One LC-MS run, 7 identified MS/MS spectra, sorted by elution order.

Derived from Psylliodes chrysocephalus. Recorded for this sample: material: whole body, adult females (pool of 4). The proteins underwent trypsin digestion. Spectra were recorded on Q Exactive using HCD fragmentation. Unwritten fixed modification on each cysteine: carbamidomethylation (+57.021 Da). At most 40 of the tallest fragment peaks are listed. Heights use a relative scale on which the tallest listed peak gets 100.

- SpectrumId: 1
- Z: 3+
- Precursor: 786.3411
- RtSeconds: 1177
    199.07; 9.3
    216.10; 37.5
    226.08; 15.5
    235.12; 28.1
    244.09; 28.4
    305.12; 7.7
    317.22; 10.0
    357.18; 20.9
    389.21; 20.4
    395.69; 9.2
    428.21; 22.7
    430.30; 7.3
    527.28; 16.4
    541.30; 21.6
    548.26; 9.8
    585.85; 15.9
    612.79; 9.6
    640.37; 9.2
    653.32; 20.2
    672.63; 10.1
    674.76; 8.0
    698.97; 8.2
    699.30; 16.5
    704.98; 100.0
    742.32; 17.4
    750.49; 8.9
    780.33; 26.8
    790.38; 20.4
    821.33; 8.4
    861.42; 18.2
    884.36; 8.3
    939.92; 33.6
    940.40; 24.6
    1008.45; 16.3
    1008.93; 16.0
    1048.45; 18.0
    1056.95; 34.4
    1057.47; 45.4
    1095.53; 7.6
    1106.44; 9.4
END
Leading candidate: NEPHLEHCDESFAHTYNQK selected as M+1
Assignment confidence: very high, 99%
Alternatives: none found
Assigned peaks: 704.98 -> y17+++ | 216.10 -> a2 | 1056.95 -> y17++ | 939.92 -> y15++ | 244.09 -> b2 | 235.12 -> int. PH | 780.33 -> prec-NH3+++ | 790.38 -> y6 | 389.21 -> y3 | 653.32 -> y5 | 861.42 -> y7 | 1048.45 -> y17-NH3++ | 1008.45 -> y16++ | 226.08 -> b2-H2O | 672.63 -> y16+++ | 548.26 -> y9++ | 612.79 -> y10++ | 395.69 -> y6++ | 674.76 -> b11++ | 1095.53 -> y9

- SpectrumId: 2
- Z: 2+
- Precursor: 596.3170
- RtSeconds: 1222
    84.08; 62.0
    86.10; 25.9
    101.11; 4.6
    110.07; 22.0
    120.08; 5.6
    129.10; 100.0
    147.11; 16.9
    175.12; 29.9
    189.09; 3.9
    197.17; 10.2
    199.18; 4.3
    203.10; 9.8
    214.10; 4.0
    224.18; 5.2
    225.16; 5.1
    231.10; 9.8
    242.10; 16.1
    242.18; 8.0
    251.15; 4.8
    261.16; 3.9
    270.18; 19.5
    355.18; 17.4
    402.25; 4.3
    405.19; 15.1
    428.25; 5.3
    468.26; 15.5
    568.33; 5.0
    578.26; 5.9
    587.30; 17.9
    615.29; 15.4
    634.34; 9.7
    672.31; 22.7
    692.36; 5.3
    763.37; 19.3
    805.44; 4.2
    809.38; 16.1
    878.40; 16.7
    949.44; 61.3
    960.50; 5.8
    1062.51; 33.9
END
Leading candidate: KLADEMTVGAR selected as M+1
Assignment confidence: very high, 99%
Alternatives: none found
Assigned peaks: 84.08 -> immonium K-NH3 | 949.44 -> y9 | 1062.51 -> y10 | 175.12 -> y1 | 86.10 -> immonium L/I | 763.37 -> y7 | 587.30 -> prec-NH3++ | 878.40 -> y8 | 634.34 -> y6 | 242.18 -> b2 | 428.25 -> b4 | 224.18 -> b2-H2O | 225.16 -> b2-NH3 | 101.11 -> a1 | 402.25 -> y4

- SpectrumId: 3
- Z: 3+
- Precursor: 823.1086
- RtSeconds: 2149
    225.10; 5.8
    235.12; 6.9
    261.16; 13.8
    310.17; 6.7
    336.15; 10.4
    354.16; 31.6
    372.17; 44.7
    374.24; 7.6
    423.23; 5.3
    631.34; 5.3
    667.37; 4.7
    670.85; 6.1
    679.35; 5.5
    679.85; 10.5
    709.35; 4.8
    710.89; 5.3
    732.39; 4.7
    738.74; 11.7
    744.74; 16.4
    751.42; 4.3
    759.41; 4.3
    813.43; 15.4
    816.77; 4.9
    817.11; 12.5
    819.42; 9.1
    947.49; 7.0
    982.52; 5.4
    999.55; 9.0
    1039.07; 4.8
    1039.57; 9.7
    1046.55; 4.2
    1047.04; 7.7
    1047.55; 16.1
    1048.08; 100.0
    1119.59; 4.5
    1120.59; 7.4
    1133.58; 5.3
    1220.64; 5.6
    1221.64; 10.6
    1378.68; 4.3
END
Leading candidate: FSHPGLQRPLSISVQSTGAELNK selected as M+1
Assignment confidence: very high, 99%
Alternatives: none found
Assigned peaks: 1048.08 -> y20++ | 372.17 -> b3 | 354.16 -> b3-H2O | 744.74 -> y21+++ | 1047.55 -> b20++ isotope | 261.16 -> y2 | 817.11 -> prec-NH3+++ | 1039.57 -> y20-NH3++ | 819.42 -> y8 | 999.55 -> y19++ | 1047.04 -> b20++ | 374.24 -> y3 | 235.12 -> int. HP | 225.10 -> int. SH | 982.52 -> b19++ | 1133.58 -> y11 | 631.34 -> y6 | 710.89 -> b13++ | 816.77 -> prec-H2O+++ | 1039.07 -> y20-H2O++ | 667.37 -> b12++ | 732.39 -> y7 | 751.42 -> b14-H2O++ | 1046.55 -> y10

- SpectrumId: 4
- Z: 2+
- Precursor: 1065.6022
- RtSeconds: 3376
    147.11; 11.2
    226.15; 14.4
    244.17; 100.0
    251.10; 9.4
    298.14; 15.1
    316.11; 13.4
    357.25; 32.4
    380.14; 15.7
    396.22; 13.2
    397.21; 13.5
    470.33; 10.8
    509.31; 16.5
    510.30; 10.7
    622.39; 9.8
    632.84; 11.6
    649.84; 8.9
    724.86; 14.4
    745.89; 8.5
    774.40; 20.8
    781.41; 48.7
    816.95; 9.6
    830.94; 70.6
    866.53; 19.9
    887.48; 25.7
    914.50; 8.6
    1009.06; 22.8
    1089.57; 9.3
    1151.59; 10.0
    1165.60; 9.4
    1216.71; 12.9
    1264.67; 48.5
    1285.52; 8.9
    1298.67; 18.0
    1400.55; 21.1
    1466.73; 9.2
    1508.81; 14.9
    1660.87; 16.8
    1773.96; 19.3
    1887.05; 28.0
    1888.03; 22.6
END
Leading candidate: IPQGLLYEHNVPEAVILPK
Assignment confidence: very high, 99%
Alternatives: none found
Assigned peaks: 244.17 -> y2 | 830.94 -> b15++ | 781.41 -> b14++ | 1264.67 -> b11 | 357.25 -> y3 | 1887.05 -> b17 | 887.48 -> b16++ | 1009.06 -> y18++ | 866.53 -> y8 | 1773.96 -> b16 | 1660.87 -> b15 | 509.31 -> b5 | 298.14 -> int. PEA | 1508.81 -> y13 | 226.15 -> y2-H2O | 397.21 -> int. VPEA | 396.22 -> b4 | 1216.71 -> y11 | 632.84 -> b11++ | 147.11 -> y1 | 470.33 -> y4 | 510.30 -> int. PEAVI | 622.39 -> b6 | 1165.60 -> b10 | 914.50 -> b8 | 745.89 -> b13++

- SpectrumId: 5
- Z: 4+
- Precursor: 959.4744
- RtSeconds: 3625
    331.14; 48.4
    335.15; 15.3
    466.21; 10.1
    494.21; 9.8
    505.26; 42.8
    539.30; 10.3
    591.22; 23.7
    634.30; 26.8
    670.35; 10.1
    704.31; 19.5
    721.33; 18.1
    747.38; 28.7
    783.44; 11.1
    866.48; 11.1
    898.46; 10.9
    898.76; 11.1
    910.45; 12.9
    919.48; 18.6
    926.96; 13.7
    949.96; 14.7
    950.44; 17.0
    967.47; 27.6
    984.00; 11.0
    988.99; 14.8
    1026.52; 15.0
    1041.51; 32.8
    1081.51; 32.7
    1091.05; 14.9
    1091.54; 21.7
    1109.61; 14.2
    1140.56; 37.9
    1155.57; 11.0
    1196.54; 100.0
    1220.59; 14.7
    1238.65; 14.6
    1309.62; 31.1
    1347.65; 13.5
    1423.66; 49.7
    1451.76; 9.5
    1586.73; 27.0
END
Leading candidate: KQGDIQIDGANPSAEEVDEGTEVNVESGVDIVLNHR selected as M+1
Assignment confidence: high, 90%
Alternatives: none found
Assigned peaks: 505.26 -> b10-NH3++ | 1140.56 -> b11 | 1041.51 -> y19++ | 1091.54 -> y20++ isotope | 919.48 -> y17++ | 1026.52 -> b10 | 1091.05 -> y20++ | 1220.59 -> b35+++ | 1238.65 -> y11 | 1109.61 -> y10 | 1347.65 -> y25++ | 866.48 -> y7 | 898.76 -> y25+++ | 783.44 -> b7 | 1155.57 -> y21++ | 984.00 -> y18++ | 898.46 -> b8 | 539.30 -> y4 | 670.35 -> b6 | 1451.76 -> y13

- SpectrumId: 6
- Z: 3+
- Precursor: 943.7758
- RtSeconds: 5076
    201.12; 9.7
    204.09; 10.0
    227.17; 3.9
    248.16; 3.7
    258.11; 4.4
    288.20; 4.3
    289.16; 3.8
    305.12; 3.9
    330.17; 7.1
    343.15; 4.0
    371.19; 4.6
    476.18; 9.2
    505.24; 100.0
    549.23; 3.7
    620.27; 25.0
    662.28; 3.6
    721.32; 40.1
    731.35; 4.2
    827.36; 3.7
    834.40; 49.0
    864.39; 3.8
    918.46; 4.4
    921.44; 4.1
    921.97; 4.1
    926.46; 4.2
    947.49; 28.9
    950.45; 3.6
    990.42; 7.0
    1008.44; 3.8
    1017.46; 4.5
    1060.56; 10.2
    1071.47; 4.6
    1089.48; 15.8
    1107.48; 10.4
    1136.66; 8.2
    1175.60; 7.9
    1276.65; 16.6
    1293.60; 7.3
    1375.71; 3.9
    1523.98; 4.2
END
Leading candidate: TSSLCLSDGSVWCVTDLLLTDPCTK selected as M+1
Assignment confidence: very high, 99%
Alternatives: none found
Assigned peaks: 505.24 -> y4 | 834.40 -> y7 | 721.32 -> y6 | 947.49 -> y8 | 620.27 -> y5 | 1276.65 -> y11 | 1089.48 -> b11-H2O | 1107.48 -> b11 | 1060.56 -> y9 | 201.12 -> int. SL | 476.18 -> int. CLSD | 1175.60 -> y10 | 1293.60 -> b12 | 330.17 -> int. TDL | 990.42 -> b10-H2O | 371.19 -> b4-H2O | 258.11 -> b3-H2O | 731.35 -> b7-H2O | 227.17 -> int. LL | 1375.71 -> y12 | 864.39 -> b8 | 1008.44 -> b10 | 549.23 -> b5 | 248.16 -> y2

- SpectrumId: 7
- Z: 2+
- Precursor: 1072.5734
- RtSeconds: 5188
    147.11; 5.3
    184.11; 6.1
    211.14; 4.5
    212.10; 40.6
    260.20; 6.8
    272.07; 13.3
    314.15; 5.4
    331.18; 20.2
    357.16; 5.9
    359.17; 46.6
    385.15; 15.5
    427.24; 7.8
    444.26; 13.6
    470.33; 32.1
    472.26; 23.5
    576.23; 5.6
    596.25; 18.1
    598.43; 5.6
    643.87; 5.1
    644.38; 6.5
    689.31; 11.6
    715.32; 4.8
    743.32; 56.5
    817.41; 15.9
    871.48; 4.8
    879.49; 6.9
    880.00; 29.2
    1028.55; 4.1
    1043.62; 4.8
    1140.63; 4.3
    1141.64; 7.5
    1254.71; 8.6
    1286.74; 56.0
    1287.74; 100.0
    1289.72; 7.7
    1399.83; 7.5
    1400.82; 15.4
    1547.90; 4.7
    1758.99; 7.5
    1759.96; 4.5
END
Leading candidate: CQLPNFPPFSDELKPILK selected as M+1
Assignment confidence: high, 90%
Alternatives: none found
Assigned peaks: 1287.74 -> y11 isotope | 743.32 -> b6-NH3 | 1286.74 -> y11 | 359.17 -> int. PNF | 470.33 -> y4 | 472.26 -> int. LPNF | 596.25 -> b5-NH3 | 385.15 -> b3-NH3 | 272.07 -> b2-NH3 | 689.31 -> int. PFSDEL | 260.20 -> y2 | 644.38 -> y11++ isotope | 576.23 -> int. PFSDE | 598.43 -> y5 | 147.11 -> y1 | 643.87 -> y11++ | 871.48 -> y15++